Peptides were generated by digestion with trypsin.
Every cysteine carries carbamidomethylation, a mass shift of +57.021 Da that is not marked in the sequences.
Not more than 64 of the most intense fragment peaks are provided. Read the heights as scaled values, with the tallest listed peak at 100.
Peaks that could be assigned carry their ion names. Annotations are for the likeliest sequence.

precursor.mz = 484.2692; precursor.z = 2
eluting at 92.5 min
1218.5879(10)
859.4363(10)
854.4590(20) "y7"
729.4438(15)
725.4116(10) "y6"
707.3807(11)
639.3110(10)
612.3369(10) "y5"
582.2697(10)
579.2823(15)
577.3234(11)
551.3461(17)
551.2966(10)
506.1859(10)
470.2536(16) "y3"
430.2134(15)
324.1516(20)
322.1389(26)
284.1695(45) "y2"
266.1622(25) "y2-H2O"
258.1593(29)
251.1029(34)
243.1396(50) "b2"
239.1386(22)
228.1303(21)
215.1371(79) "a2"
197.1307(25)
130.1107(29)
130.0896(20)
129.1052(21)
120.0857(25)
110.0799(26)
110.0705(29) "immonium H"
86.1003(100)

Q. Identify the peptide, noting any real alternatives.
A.
- IEIAAWHK [0.99]

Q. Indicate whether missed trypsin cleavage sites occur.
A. None were missed.

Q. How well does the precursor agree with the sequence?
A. The theoretical m/z is 484.2716, which gives an error of -5.0 ppm.